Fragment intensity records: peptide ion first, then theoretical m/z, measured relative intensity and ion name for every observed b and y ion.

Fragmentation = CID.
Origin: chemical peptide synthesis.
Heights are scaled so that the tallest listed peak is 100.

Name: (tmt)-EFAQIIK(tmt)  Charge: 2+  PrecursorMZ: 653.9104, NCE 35
{359.213, 42}(b1)  {376.276, 100}(y1)
{401.273, 1}(y5²⁺)  {474.808, 4}(y6²⁺)
{489.360, 85}(y2)  {506.281, 44}(b2)
{577.318, 47}(b3)  {602.444, 57}(y3)
{705.377, 65}(b4)  {730.502, 31}(y4)
{801.540, 44}(y5)  {818.461, 55}(b5)
{931.545, 49}(b6)  {948.608, 48}(y6)

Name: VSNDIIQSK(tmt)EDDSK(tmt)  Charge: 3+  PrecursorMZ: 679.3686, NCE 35
{301.151, 1}(b3)  {376.276, 9}(y1)
{416.178, 7}(b4)  {463.308, 16}(y2)
{529.262, 14}(b5)  {578.335, 15}(y3)
{590.335, 27}(y6²⁺)  {607.851, 13}(b9²⁺)
{633.851, 70}(y7²⁺)  {642.346, 14}(b6)
{672.372, 5}(b10²⁺)  {693.362, 20}(y4)
{697.880, 65}(y8²⁺)  {729.885, 14}(b11²⁺)
{754.422, 100}(y9²⁺)  {770.404, 7}(b7)
{787.399, 11}(b12²⁺)  {810.964, 20}(y10²⁺)
{822.404, 30}(y5)  {830.915, 6}(b13²⁺)
{857.436, 3}(b8)  {868.478, 11}(y11²⁺)
{925.499, 9}(y12²⁺)  {969.015, 5}(y13²⁺)

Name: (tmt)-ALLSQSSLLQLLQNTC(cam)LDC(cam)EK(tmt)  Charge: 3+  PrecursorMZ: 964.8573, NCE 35
{301.207, 2}(b1)  {376.276, 38}(y1)
{414.291, 6}(b2)  {447.234, 2}(y5²⁺)
{505.318, 11}(y2)  {527.375, 16}(b3)
{577.773, 3}(y7²⁺)  {614.407, 6}(b4)
{634.794, 5}(y8²⁺)  {665.349, 23}(y3)
{698.824, 11}(y9²⁺)  {742.466, 15}(b5)
{755.366, 12}(y10²⁺)  {780.376, 48}(y4)
{811.908, 11}(y11²⁺)  {829.498, 20}(b6)
{875.937, 15}(y12²⁺)  {893.460, 31}(y5)
{916.530, 19}(b7)  {932.479, 100}(y13²⁺)
{989.021, 3}(y14²⁺)  {1029.614, 26}(b8)
{1032.537, 3}(y15²⁺)  {1053.491, 44}(y6)
{1076.053, 1}(y16²⁺)  {1140.082, 2}(y17²⁺)
{1142.698, 31}(b9)  {1154.538, 33}(y7)
{1183.598, 5}(y18²⁺)  {1240.140, 2}(y19²⁺)
{1268.581, 34}(y8)  {1270.757, 28}(b10)
{1296.682, 5}(y20²⁺)  {1383.841, 19}(b11)
{1396.640, 18}(y9)  {1496.925, 23}(b12)
{1509.724, 7}(y10)  {1622.808, 2}(y11)
{1624.984, 11}(b13)  {1739.026, 3}(b14)

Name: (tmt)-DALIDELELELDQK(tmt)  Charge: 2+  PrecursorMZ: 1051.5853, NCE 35
{345.197, 25}(b1)  {376.276, 11}(y1)
{416.234, 24}(b2)  {504.334, 77}(y2)
{529.318, 45}(b3)  {619.361, 17}(y3)
{642.402, 28}(b4)  {732.445, 26}(y4)
{757.429, 100}(b5)  {843.972, 6}(y12²⁺)
{861.488, 27}(y5)  {879.490, 1}(y13²⁺)
{886.472, 39}(b6)  {974.572, 39}(y6)
{999.556, 28}(b7)  {1103.615, 24}(y7)
{1128.599, 42}(b8)  {1216.699, 22}(y8)
{1241.683, 22}(b9)  {1345.741, 50}(y9)
{1370.725, 29}(b10)  {1460.768, 34}(y10)
{1483.809, 9}(b11)  {1573.852, 16}(y11)
{1598.836, 41}(b12)  {1686.936, 6}(y12)
{1726.895, 5}(b13)  {1757.973, 9}(y13)

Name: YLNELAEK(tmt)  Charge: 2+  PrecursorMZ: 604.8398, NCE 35
{277.155, 3}(b2)  {345.223, 6}(y4²⁺)
{376.276, 61}(y1)  {391.198, 4}(b3)
{466.766, 19}(y6²⁺)  {505.318, 56}(y2)
{520.240, 21}(b4)  {523.308, 3}(y7²⁺)
{576.355, 100}(y3)  {633.324, 35}(b5)
{689.440, 30}(y4)  {704.361, 28}(b6)
{818.482, 9}(y5)  {833.404, 15}(b7)
{932.525, 10}(y6)

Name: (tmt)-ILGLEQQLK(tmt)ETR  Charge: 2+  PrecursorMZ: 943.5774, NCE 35
{276.167, 12}(y2)  {343.254, 60}(b1)
{405.209, 7}(y3)  {456.338, 48}(b2)
{513.360, 57}(b3)  {566.338, 7}(y7²⁺)
{626.444, 41}(b4)  {630.859, 5}(y8²⁺)
{687.401, 6}(y9²⁺)  {715.912, 17}(y10²⁺)
{741.476, 29}(b9²⁺)  {755.486, 74}(b5)
{762.467, 29}(y4)  {772.454, 52}(y11²⁺)
{805.998, 22}(b10²⁺)  {856.522, 56}(b11²⁺)
{875.551, 28}(y5)  {883.545, 31}(b6)
{1003.610, 21}(y6)  {1011.604, 27}(b7)
{1124.688, 20}(b8)  {1131.668, 81}(y7)
{1260.711, 56}(y8)  {1373.795, 21}(y9)
{1430.816, 100}(y10)  {1481.946, 15}(b9)
{1543.901, 95}(y11)  {1610.988, 42}(b10)
{1712.036, 20}(b11)

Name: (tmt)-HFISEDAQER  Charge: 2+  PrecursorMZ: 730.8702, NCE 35
{304.162, 1}(y2)  {367.229, 25}(b1)
{432.220, 2}(y3)  {479.745, 9}(b6²⁺)
{503.257, 100}(y4)  {514.298, 27}(b2)
{515.264, 9}(b7²⁺)  {579.293, 3}(b8²⁺)
{618.284, 16}(y5)  {627.382, 24}(b3)
{643.814, 4}(b9²⁺)  {714.414, 7}(b4)
{747.327, 3}(y6)  {834.359, 27}(y7)
{843.456, 13}(b5)  {947.443, 31}(y8)
{958.483, 90}(b6)  {1029.520, 8}(b7)
{1094.511, 49}(y9)  {1157.579, 7}(b8)
{1286.621, 16}(b9)

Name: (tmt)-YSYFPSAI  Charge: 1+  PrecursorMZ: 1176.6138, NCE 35
{387.224, 1}(y4)  {393.234, 5}(b1)
{480.266, 12}(b2)  {534.292, 1}(y5)
{643.329, 41}(b3)  {790.397, 100}(b4)
{887.450, 3}(b5)  {974.482, 12}(b6)
{1045.519, 28}(b7)

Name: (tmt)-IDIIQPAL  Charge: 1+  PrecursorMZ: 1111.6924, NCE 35
{343.254, 2}(b1)  {458.281, 26}(b2)
{571.365, 21}(b3)  {684.449, 34}(b4)
{812.508, 100}(b5)  {909.561, 4}(b6)
{980.598, 14}(b7)

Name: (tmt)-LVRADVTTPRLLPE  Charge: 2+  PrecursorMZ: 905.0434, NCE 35
{343.254, 7}(b1)  {442.323, 8}(b2)
{513.303, 55}(y9²⁺)  {543.329, 5}(b8²⁺)
{570.817, 2}(y10²⁺)  {598.424, 7}(b3)
{627.382, 6}(y5)  {669.461, 26}(b4)
{684.386, 2}(y12²⁺)  {724.435, 19}(y6)
{726.448, 10}(b11²⁺)  {733.920, 4}(y13²⁺)
{782.990, 47}(b12²⁺)  {784.488, 100}(b5)
{825.483, 9}(y7)  {831.517, 24}(b13²⁺)
{883.556, 97}(b6)  {926.531, 6}(y8)
{984.604, 4}(b7)  {1025.599, 89}(y9)
{1085.652, 8}(b8)  {1140.626, 7}(y10)
{1182.704, 1}(b9)  {1211.663, 11}(y11)
{1338.806, 1}(b10)  {1466.833, 1}(y13)

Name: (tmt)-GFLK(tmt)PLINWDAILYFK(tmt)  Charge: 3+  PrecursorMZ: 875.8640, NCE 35
{287.192, 1}(b1)  {343.707, 4}(y3²⁺)
{376.276, 37}(y1)  {400.249, 2}(y4²⁺)
{434.260, 3}(b2)  {452.805, 7}(b4²⁺)
{456.791, 3}(y5²⁺)  {501.331, 2}(b5²⁺)
{523.344, 22}(y2)  {547.344, 7}(b3)
{549.823, 4}(y7²⁺)  {557.873, 11}(b6²⁺)
{614.415, 18}(b7²⁺)  {642.863, 6}(y8²⁺)
{671.437, 28}(b8²⁺)  {686.407, 38}(y3)
{699.885, 8}(y9²⁺)  {756.427, 9}(y10²⁺)
{764.476, 18}(b9²⁺)  {799.492, 42}(y4)
{812.969, 11}(y11²⁺)  {821.990, 88}(b10²⁺)
{857.508, 100}(b11²⁺)  {861.495, 37}(y12²⁺)
{904.602, 7}(b4)  {912.576, 13}(y5)
{914.050, 67}(b12²⁺)  {970.592, 54}(b13²⁺)
{983.613, 19}(y6)  {1001.655, 2}(b5)
{1040.124, 9}(y13²⁺)  {1052.124, 8}(b14²⁺)
{1096.666, 1}(y14²⁺)  {1098.640, 10}(y7)
{1114.739, 6}(b6)  {1125.658, 6}(b15²⁺)
{1170.200, 7}(y15²⁺)  {1227.823, 4}(b7)
{1284.719, 8}(y8)  {1341.866, 2}(b8)
{1398.762, 4}(y9)  {1527.945, 1}(b9)
{1721.983, 2}(y12)

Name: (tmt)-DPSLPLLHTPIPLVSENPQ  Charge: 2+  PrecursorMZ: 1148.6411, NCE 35
{345.197, 18}(b1)  {529.282, 4}(b3)
{574.247, 2}(y5)  {602.350, 6}(b9²⁺)
{642.366, 20}(b4)  {650.877, 1}(b10²⁺)
{673.315, 2}(y6)  {707.419, 11}(b11²⁺)
{739.419, 2}(b5)  {755.945, 2}(b12²⁺)
{812.487, 10}(b13²⁺)  {852.503, 19}(b6)
{862.021, 32}(b14²⁺)  {883.452, 24}(y8)
{884.504, 9}(y16²⁺)  {905.537, 3}(b15²⁺)
{965.587, 27}(b7)  {970.059, 12}(b16²⁺)
{976.546, 5}(y18²⁺)  {996.536, 2}(y9)
{1027.080, 100}(b17²⁺)  {1075.607, 16}(b18²⁺)
{1093.589, 17}(y10)  {1102.646, 29}(b8)
{1194.636, 10}(y11)  {1203.693, 35}(b9)
{1300.746, 1}(b10)  {1331.695, 13}(y12)
{1413.830, 45}(b11)  {1444.779, 5}(y13)
{1510.883, 1}(b12)  {1623.967, 4}(b13)
{1654.916, 13}(y15)  {1723.036, 5}(b14)
{1939.110, 3}(b16)  {1952.085, 23}(y18)

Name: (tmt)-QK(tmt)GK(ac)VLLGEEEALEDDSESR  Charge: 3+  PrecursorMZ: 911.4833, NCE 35
{262.151, 4}(y2)  {358.229, 7}(b1)
{386.758, 2}(b3²⁺)  {391.194, 1}(y3)
{419.165, 1}(y7²⁺)  {471.810, 53}(b4²⁺)
{475.707, 3}(y8²⁺)  {478.226, 29}(y4)
{511.225, 1}(y9²⁺)  {521.345, 72}(b5²⁺)
{575.747, 4}(y10²⁺)  {577.887, 83}(b6²⁺)
{593.253, 30}(y5)  {634.429, 87}(b7²⁺)
{640.268, 2}(y11²⁺)  {662.939, 22}(b8²⁺)
{704.789, 4}(y12²⁺)  {708.279, 25}(y6)
{715.487, 8}(b2)  {727.461, 63}(b9²⁺)
{733.300, 8}(y13²⁺)  {772.508, 8}(b3)
{789.842, 20}(y14²⁺)  {791.982, 59}(b10²⁺)
{837.322, 43}(y7)  {846.384, 12}(y15²⁺)
{856.503, 100}(b11²⁺)  {892.022, 50}(b12²⁺)
{895.918, 9}(y16²⁺)  {942.614, 15}(b4)
{948.564, 29}(b13²⁺)  {950.406, 39}(y8)
{980.971, 3}(y17²⁺)  {1009.482, 3}(y18²⁺)
{1013.085, 26}(b14²⁺)  {1021.443, 37}(y9)
{1041.682, 22}(b5)  {1070.599, 45}(b15²⁺)
{1128.112, 55}(b16²⁺)  {1150.486, 24}(y10)
{1154.766, 16}(b6)  {1171.628, 6}(b17²⁺)
{1188.111, 12}(y19²⁺)  {1236.150, 13}(b18²⁺)
{1267.850, 11}(b7)  {1279.528, 38}(y11)
{1324.872, 5}(b8)  {1408.571, 8}(y12)
{1453.914, 3}(b9)  {1465.593, 45}(y13)
{1578.677, 14}(y14)  {1582.957, 1}(b10)
{1691.761, 7}(y15)  {1790.829, 2}(y16)